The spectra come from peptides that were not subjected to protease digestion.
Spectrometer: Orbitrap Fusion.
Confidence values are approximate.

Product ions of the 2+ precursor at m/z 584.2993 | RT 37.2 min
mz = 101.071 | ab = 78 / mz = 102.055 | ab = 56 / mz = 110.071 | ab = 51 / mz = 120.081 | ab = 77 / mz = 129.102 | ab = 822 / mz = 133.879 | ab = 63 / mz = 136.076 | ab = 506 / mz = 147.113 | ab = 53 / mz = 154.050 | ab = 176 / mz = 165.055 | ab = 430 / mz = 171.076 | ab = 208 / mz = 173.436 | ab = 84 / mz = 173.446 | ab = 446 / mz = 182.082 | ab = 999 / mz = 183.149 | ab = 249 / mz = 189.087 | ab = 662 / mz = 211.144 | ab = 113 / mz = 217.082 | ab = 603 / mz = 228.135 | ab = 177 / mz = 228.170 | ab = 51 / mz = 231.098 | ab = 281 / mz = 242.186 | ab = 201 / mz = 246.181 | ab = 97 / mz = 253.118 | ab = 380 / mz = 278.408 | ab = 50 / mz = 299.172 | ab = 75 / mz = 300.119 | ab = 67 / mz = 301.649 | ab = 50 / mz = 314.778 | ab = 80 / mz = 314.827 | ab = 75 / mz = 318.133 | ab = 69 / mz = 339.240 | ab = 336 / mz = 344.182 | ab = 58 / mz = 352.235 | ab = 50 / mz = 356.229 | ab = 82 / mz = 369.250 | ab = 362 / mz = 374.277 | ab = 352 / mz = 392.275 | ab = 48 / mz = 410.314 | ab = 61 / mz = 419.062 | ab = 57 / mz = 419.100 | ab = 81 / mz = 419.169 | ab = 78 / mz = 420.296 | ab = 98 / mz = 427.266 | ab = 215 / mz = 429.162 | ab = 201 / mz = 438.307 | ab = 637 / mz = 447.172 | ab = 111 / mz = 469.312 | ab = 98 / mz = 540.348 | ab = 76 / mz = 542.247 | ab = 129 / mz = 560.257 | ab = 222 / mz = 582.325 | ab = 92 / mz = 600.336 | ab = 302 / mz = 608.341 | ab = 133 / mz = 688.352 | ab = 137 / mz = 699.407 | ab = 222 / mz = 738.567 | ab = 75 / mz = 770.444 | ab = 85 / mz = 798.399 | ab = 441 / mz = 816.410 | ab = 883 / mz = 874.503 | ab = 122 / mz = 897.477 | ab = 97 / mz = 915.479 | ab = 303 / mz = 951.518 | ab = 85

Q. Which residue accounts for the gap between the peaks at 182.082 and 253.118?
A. Delta = 71.036; match: alanine (A) (residue mass 71.037).

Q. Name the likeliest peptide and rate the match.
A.
- SETELKQVAY (0.99)

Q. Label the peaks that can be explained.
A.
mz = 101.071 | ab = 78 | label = Q immonium / mz = 102.055 | ab = 56 | label = E immonium / mz = 110.071 | ab = 51 | label = unassigned / mz = 120.081 | ab = 77 | label = unassigned / mz = 129.102 | ab = 822 | label = unassigned / mz = 133.879 | ab = 63 | label = unassigned / mz = 136.076 | ab = 506 | label = Y immonium / mz = 147.113 | ab = 53 | label = unassigned / mz = 154.050 | ab = 176 | label = unassigned / mz = 165.055 | ab = 430 | label = unassigned / mz = 171.076 | ab = 208 | label = unassigned / mz = 173.436 | ab = 84 | label = unassigned / mz = 173.446 | ab = 446 | label = unassigned / mz = 182.082 | ab = 999 | label = y1 / mz = 183.149 | ab = 249 | label = unassigned / mz = 189.087 | ab = 662 | label = a2 / mz = 211.144 | ab = 113 | label = unassigned / mz = 217.082 | ab = 603 | label = b2 / mz = 228.135 | ab = 177 | label = internal QV / mz = 228.170 | ab = 51 | label = unassigned / mz = 231.098 | ab = 281 | label = internal ET / mz = 242.186 | ab = 201 | label = internal LK / mz = 246.181 | ab = 97 | label = unassigned / mz = 253.118 | ab = 380 | label = y2 / mz = 278.408 | ab = 50 | label = unassigned / mz = 299.172 | ab = 75 | label = internal QVA / mz = 300.119 | ab = 67 | label = b3-H2O / mz = 301.649 | ab = 50 | label = unassigned / mz = 314.778 | ab = 80 | label = unassigned / mz = 314.827 | ab = 75 | label = unassigned / mz = 318.133 | ab = 69 | label = b3 / mz = 339.240 | ab = 336 | label = unassigned / mz = 344.182 | ab = 58 | label = internal TEL / mz = 352.235 | ab = 50 | label = unassigned / mz = 356.229 | ab = 82 | label = internal KQV / mz = 369.250 | ab = 362 | label = unassigned / mz = 374.277 | ab = 352 | label = unassigned / mz = 392.275 | ab = 48 | label = unassigned / mz = 410.314 | ab = 61 | label = unassigned / mz = 419.062 | ab = 57 | label = unassigned / mz = 419.100 | ab = 81 | label = unassigned / mz = 419.169 | ab = 78 | label = unassigned / mz = 420.296 | ab = 98 | label = unassigned / mz = 427.266 | ab = 215 | label = internal KQVA / mz = 429.162 | ab = 201 | label = b4-H2O / mz = 438.307 | ab = 637 | label = unassigned / mz = 447.172 | ab = 111 | label = b4 / mz = 469.312 | ab = 98 | label = internal LKQV / mz = 540.348 | ab = 76 | label = unassigned / mz = 542.247 | ab = 129 | label = b5-H2O / mz = 560.257 | ab = 222 | label = b5 / mz = 582.325 | ab = 92 | label = unassigned / mz = 600.336 | ab = 302 | label = unassigned / mz = 608.341 | ab = 133 | label = y5 / mz = 688.352 | ab = 137 | label = b6 / mz = 699.407 | ab = 222 | label = unassigned / mz = 738.567 | ab = 75 | label = unassigned / mz = 770.444 | ab = 85 | label = unassigned / mz = 798.399 | ab = 441 | label = b7-H2O / mz = 816.410 | ab = 883 | label = b7 / mz = 874.503 | ab = 122 | label = unassigned / mz = 897.477 | ab = 97 | label = b8-H2O / mz = 915.479 | ab = 303 | label = b8 / mz = 951.518 | ab = 85 | label = y8